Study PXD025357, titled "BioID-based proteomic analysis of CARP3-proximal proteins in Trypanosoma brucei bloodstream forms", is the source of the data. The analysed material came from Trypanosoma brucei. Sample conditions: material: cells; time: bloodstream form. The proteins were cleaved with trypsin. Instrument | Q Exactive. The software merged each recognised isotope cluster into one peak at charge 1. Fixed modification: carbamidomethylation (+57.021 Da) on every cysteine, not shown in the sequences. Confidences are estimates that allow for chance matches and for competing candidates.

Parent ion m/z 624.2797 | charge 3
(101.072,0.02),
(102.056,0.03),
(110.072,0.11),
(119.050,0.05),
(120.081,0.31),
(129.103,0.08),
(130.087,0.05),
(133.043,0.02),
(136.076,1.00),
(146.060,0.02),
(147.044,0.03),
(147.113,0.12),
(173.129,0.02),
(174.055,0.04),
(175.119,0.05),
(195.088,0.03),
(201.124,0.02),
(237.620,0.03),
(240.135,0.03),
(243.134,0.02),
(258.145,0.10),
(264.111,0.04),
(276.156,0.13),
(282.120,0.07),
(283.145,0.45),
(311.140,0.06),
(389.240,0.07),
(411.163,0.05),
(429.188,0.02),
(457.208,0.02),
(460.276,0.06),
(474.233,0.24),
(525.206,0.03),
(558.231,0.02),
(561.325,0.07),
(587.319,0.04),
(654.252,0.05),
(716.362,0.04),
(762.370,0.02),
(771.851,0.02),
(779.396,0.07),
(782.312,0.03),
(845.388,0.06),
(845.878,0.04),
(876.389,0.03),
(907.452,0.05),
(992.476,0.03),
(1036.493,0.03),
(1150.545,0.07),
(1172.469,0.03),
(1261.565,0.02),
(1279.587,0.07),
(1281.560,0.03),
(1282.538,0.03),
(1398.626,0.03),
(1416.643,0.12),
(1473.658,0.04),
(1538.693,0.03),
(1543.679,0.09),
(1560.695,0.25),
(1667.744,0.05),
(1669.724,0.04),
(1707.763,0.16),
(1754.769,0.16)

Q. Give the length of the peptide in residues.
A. The peptide has 15 residues.

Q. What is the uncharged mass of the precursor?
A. From (m/z − 1.00728) × 3 we get 1869.817 Da.

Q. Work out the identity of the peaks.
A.
m/z 147.113: y1+
m/z 276.156: y2+
m/z 389.240: y3+
m/z 460.276: y4+
m/z 561.325: y5+
m/z 779.396: y6+
m/z 907.452: y7+
m/z 1036.493: y8+
m/z 1150.545: y9+
m/z 1279.587: y10+
m/z 1416.643: y11+
m/z 1473.658: y12+
m/z 1560.695: y13+
m/z 1707.763: y14+
m/z 311.140: b2+
m/z 129.103: y1-H2O+
m/z 130.087: y1-NH3+
m/z 258.145: y2-H2O+
m/z 762.370: y6-NH3+
m/z 1261.565: y10-H2O+
m/z 1398.626: y11-H2O+
m/z 1543.679: y13-NH3+
m/z 771.851: y13-H2O++
m/z 845.388: y14-H2O++
m/z 845.878: y14-NH3++
m/z 283.145: a2+
m/z 195.088: internal GH
m/z 243.134: internal IE
m/z 264.111: internal SGH-H2O
m/z 282.120: internal SGH
m/z 411.163: internal SGHE
m/z 429.188: internal FSGH
m/z 101.072: imm Q
m/z 102.056: imm E
m/z 110.072: imm H
m/z 120.081: imm F
m/z 136.076: imm Y

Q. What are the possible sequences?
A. YFSGHENEQW[+31.9898]TAIEK [90%]

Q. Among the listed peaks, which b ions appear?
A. b2.

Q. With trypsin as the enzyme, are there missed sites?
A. Missed sites: 0.

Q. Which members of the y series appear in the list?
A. y1, y2, y3, y4, y5, y6, y7, y8, y9, y10, y11, y12, y13 and y14.

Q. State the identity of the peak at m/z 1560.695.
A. m/z 1560.695 is y13+: the last 13 residues (SGHENEQWTAIEK), charge 1+.